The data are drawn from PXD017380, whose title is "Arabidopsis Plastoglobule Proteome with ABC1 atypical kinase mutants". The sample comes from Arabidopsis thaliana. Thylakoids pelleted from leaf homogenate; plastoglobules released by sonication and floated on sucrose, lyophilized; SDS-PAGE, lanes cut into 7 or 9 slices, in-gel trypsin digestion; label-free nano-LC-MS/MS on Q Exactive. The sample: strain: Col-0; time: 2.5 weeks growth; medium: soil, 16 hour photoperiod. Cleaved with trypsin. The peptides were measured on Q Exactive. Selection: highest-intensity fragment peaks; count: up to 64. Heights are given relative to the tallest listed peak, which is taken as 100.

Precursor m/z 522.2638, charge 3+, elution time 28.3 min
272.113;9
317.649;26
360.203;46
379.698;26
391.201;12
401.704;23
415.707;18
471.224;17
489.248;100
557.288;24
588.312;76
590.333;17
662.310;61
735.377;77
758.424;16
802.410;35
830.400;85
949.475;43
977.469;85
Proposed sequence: AYRPC(pam)PAFVEAGGR
Assignment confidence: speculative, 35%
Identified fragments: y4 360.203; b3 391.201; b7++ 415.707; y5-H2O 471.224; y5 489.248; y6 588.312; b5 662.310; y7 735.377; a7 802.410; b7 830.400; a8 949.475; b8 977.469